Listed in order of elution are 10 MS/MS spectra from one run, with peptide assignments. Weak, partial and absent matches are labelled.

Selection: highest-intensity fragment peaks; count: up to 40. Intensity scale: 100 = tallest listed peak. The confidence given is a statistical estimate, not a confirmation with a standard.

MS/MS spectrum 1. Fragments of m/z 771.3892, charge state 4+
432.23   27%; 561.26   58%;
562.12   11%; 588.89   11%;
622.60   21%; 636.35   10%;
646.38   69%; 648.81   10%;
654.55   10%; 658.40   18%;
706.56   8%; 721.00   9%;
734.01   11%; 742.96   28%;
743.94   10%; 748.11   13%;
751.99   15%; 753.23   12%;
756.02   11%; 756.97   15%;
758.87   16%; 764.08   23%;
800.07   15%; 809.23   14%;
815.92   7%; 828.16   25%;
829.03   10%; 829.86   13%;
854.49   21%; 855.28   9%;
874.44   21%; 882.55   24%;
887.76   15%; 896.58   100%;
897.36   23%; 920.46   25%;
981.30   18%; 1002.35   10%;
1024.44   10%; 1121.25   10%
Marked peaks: {"561.26": "y10++", "622.60": "b11++", "646.38": "y12++", "658.40": "y5", "734.01": "b14-H2O++", "742.96": "b14++", "800.07": "y15++", "809.23": "b24+++", "828.16": "b16++ or b25+++", "854.49": "y7", "896.58": "b17++", "920.46": "y18++", "1002.35": "b8", "1024.44": "y9"}
Sequence: (+229.16)-GDRGENGSP(+15.99)GAP(+15.99)GAP(+15.99)GHP(+15.99)GPP(+15.99)GPVGPAGK(+229.16)
How sure: 35%
Other contenders: anything else 65%

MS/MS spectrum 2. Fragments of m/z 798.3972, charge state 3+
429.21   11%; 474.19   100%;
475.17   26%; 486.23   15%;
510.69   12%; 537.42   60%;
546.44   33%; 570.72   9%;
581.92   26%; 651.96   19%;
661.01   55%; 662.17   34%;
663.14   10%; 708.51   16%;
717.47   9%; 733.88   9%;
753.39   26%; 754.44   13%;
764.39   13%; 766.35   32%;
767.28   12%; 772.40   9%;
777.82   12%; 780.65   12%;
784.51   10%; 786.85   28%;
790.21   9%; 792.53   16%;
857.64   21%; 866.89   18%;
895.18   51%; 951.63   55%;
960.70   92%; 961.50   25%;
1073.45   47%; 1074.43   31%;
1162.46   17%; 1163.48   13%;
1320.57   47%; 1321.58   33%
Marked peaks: {"429.21": "b3", "474.19": "y4", "475.17": "y4 13C", "486.23": "b4", "510.69": "b10++", "537.42": "y10++", "546.44": "b11++", "581.92": "b12++", "651.96": "y13++ or b14-H2O++", "661.01": "b14++", "708.51": "b15-H2O++", "717.47": "b15++", "753.39": "b7", "754.44": "b7 13C", "772.40": "y16++", "790.21": "y7", "792.53": "precursor-H2O+++", "857.64": "b18-H2O++", "866.89": "b18++", "895.18": "b19++", "951.63": "b20-H2O++", "960.70": "b20++", "1073.45": "y10", "1074.43": "y10 13C", "1162.46": "b12", "1163.48": "b12 13C", "1320.57": "b14", "1321.58": "b14 13C"}
Sequence: (+229.16)-GAAGPP(+15.99)GPP(+15.99)GAAGTP(+15.99)GLQGMP(+15.99)GER
How sure: 30%
Other contenders: (+229.16)-GAAGPP(+15.99)GP(+15.99)PGAAGTP(+15.99)GLQGMP(+15.99)GER 5%; anything else 65%
The fragments leave the site open.

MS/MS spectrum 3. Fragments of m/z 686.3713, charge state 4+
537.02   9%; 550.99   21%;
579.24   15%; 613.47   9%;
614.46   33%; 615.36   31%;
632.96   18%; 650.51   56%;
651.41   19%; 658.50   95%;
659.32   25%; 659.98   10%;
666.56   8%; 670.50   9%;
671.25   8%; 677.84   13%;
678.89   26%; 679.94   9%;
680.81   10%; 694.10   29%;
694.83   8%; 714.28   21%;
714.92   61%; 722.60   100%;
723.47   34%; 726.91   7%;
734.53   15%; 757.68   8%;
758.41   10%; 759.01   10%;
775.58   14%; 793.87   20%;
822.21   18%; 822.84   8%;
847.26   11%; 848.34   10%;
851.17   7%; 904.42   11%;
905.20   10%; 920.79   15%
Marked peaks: {"658.50": "y5", "659.32": "y5 13C", "678.89": "b13++", "694.10": "y13++", "722.60": "y14++", "734.53": "b5", "822.21": "y17++", "904.42": "b7"}
Sequence: (+229.16)-GYP(+15.99)GNIGPVGAAGAP(+15.99)GPHGPVGPAGK(+229.16)
How sure: 30%
Other contenders: anything else 70%

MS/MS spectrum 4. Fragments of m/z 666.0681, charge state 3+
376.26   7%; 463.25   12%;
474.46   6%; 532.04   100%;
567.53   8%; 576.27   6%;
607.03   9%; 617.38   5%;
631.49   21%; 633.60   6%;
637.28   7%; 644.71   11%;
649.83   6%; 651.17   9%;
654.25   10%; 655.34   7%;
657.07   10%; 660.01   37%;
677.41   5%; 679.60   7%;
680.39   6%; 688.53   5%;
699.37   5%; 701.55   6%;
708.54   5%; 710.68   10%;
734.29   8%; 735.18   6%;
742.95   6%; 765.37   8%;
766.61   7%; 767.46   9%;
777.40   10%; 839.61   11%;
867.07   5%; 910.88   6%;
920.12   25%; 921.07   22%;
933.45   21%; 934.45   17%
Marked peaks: {"376.26": "y1", "463.25": "y2", "532.04": "b6++", "567.53": "b7++", "576.27": "y3", "631.49": "b8++", "677.41": "y4", "710.68": "b10++", "734.29": "y5", "933.45": "y7"}
Sequence: (+229.16)-GFK(+229.16)GVDAQGTLSK(+229.16) isolated at M+1
How sure: 99%
Other contenders: none close
Formula: C81[13C]12H154N19[15N]3O25 | Bond coverage: 7 of 12 | Residues the ladder does not order: G1-D6

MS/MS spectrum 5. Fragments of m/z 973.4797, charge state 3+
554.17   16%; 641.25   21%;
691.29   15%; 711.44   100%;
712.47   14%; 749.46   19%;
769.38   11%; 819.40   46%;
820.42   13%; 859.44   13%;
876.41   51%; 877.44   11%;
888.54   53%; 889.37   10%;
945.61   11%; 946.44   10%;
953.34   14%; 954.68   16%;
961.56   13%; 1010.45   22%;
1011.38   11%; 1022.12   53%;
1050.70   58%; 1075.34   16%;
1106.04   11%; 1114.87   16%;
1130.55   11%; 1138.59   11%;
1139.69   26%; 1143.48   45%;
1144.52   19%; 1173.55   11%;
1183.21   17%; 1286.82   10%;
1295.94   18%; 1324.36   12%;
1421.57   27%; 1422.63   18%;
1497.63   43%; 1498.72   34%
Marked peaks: {"554.17": "y6", "641.25": "y7", "691.29": "b5", "711.44": "y16++", "749.46": "b14++", "769.38": "y9", "819.40": "b6", "820.42": "b6 13C", "859.44": "b7-NH3", "876.41": "b7", "877.44": "b7 13C", "888.54": "y20++", "953.34": "y11", "1010.45": "y12", "1011.38": "y12 13C", "1022.12": "y23++", "1050.70": "y24++", "1075.34": "b21++", "1114.87": "y25++", "1130.55": "b23-H2O++", "1138.59": "y13", "1139.69": "b23++", "1143.48": "b10", "1144.52": "b10 13C", "1183.21": "b24++", "1295.94": "b27++", "1324.36": "b28++ or y15", "1421.57": "y16", "1422.63": "y16 13C", "1497.63": "b14", "1498.72": "b14 13C"}
Sequence: (+229.16)-GFSGLQGPP(+15.99)GPP(+15.99)GSPGEQGPSGASGPAGPR
How sure: 35%
Other contenders: anything else 65%

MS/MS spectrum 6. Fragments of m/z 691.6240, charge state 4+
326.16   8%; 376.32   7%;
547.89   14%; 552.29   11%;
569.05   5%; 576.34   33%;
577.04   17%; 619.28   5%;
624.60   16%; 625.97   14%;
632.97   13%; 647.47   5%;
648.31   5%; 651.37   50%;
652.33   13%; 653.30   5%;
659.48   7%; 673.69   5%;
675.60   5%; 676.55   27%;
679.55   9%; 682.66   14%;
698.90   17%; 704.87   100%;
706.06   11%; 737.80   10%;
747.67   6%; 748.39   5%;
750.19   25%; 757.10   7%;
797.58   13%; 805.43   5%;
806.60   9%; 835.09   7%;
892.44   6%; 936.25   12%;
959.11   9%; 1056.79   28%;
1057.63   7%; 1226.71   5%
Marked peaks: {"326.16": "b4++", "376.32": "y1", "547.89": "y9++", "552.29": "b3", "569.05": "b9++", "576.34": "y10++", "624.60": "y16+++", "625.97": "y11++", "632.97": "b10++", "651.37": "b4", "652.33": "b4 13C", "676.55": "y12++", "704.87": "y19+++", "737.80": "y20+++", "748.39": "b5", "750.19": "y13++", "757.10": "b12++", "797.58": "b13-H2O++", "805.43": "b6", "806.60": "b13++", "835.09": "b14++", "892.44": "b7", "936.25": "y16++", "1056.79": "y19++"}
Sequence: (+229.16)-GQHVPGSPFQFTVGPLGEGGAHK(+229.16) isolated at M+1
How sure: 90%
Other contenders: none close
Formula: C120[13C]8H194N32[15N]2O34 | Bond coverage: 12 of 22 | Residues the ladder does not order: G1-H3, P8-F9, P15-H22

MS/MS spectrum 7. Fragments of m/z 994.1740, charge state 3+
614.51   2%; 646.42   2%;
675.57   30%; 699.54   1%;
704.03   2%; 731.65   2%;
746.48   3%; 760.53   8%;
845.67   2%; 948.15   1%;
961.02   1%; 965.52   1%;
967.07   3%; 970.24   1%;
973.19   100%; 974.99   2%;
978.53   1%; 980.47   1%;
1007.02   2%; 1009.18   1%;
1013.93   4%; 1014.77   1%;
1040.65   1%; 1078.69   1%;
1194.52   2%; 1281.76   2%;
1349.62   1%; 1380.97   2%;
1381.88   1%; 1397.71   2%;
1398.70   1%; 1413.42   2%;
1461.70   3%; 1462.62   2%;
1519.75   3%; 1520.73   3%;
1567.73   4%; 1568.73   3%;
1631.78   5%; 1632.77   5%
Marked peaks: {"675.57": "b12++", "704.03": "b13++", "731.65": "y13++", "760.53": "b14++", "1281.76": "b24++", "1349.62": "b12", "1461.70": "y13", "1462.62": "y13 13C", "1519.75": "b14", "1520.73": "b14 13C", "1631.78": "y15"}
Sequence: (+229.16)-GPP(+15.99)GRP(+15.99)GLP(+15.99)GADGLP(+15.99)GPP(+15.99)GTM(+15.99)LMLPFR
How sure: 15%
Other contenders: (+229.16)-GPP(+15.99)GRP(+15.99)GLP(+15.99)GADGLP(+15.99)GPP(+15.99)GTMLM(+15.99)LPFR 10%; anything else 75%
The fragments leave the site open.

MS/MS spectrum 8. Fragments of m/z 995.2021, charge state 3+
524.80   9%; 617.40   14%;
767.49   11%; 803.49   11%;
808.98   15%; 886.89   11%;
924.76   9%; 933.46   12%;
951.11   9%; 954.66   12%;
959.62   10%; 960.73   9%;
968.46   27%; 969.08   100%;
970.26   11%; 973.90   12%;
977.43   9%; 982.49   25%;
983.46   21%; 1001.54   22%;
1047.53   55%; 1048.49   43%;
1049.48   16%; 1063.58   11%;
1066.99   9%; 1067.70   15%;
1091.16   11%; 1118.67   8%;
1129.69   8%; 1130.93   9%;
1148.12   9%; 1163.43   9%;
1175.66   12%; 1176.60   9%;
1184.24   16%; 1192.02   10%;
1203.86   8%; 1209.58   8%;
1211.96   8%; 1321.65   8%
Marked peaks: {"617.40": "y4", "767.49": "b11++", "803.49": "y5", "808.98": "b12-H2O++", "933.46": "b15++ or y6-NH3", "969.08": "b16++", "982.49": "b6", "1001.54": "y17++", "1047.53": "y7", "1048.49": "y7 13C", "1091.16": "b18++", "1118.67": "y8", "1175.66": "y9", "1184.24": "b19++"}
Sequence: (+229.16)-QLLHNFPPDQ(+0.98)LTSSGAPFWSGPK(+229.16)
How sure: 35%
Other contenders: (+229.16)-Q(+0.98)LLHNFPPDQLTSSGAPFWSGPK(+229.16) 20%; (+229.16)-QLLHN(+0.98)FPPDQLTSSGAPFWSGPK(+229.16) 20%; (+229.16)-QLLHNFPPDQLTSSGAPFWSGPK(+229.16) isolated at M+1 10%; anything else 15%

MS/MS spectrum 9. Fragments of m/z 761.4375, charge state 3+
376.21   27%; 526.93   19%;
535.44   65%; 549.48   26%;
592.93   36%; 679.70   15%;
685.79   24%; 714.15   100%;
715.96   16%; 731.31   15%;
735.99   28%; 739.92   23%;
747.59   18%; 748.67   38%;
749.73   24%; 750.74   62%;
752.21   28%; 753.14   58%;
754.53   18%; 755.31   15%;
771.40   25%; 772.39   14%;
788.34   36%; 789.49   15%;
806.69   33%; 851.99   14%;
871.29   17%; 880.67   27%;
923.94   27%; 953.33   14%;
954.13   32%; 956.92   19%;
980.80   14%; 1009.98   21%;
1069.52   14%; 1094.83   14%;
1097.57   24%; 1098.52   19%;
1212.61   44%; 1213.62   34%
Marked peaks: {"376.21": "y1", "535.44": "y8++", "549.48": "b8++", "592.93": "y9++", "747.59": "y12++", "771.40": "y5", "772.39": "y5 13C", "788.34": "b5", "789.49": "b5 13C", "851.99": "b14-H2O++", "953.33": "b16++", "1069.52": "y8", "1097.57": "b8", "1098.52": "b8 13C", "1212.61": "b9", "1213.62": "b9 13C"}
Sequence: (+229.16)-LQSVMPLVDPNSPINAK(+229.16) isolated at M+1
How sure: 75%
Other contenders: anything else 25%

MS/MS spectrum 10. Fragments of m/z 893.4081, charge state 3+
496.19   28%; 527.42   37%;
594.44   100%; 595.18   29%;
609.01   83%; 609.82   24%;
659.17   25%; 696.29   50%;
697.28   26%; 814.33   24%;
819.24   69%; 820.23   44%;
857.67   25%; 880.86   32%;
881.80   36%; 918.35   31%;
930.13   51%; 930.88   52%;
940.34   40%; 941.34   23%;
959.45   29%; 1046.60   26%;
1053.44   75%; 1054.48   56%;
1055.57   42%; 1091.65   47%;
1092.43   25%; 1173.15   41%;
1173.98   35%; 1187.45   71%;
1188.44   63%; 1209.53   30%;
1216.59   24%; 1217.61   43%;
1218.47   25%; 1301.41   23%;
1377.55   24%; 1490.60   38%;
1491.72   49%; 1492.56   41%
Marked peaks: {"496.19": "y4", "594.44": "y10++", "659.17": "y5", "696.29": "b4", "697.28": "b4 13C", "814.33": "b12-H2O++ or b12-NH3++", "819.24": "y6", "820.23": "y6 13C", "880.86": "b13++", "918.35": "y7", "930.13": "b14++", "940.34": "b6", "941.34": "b6 13C", "1053.44": "b7", "1054.48": "b7 13C", "1091.65": "b16++", "1173.15": "b17++", "1187.45": "y10", "1188.44": "y10 13C", "1216.59": "b8", "1301.41": "y11", "1490.60": "b10"}
Sequence: (+229.16)-FSTMPFLYC(+57.02)NPGDVC(+57.02)YYASR isolated at M+1
How sure: 85%
Other contenders: anything else 15%
Formula: C118[13C]4H174N27[15N]O34S3 | Bond coverage: 11 of 19 | Residues the ladder does not order: F1-M4, P5-F6, P11-D13, A18-R20

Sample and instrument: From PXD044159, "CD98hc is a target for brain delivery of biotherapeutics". Source organism: Homo sapiens. Peptides were generated by digestion with trypsin. Fragmentation was carried out by CID, with Orbitrap Fusion as the instrument. Fragments were measured at unit resolution, so match them within 0.5 m/z.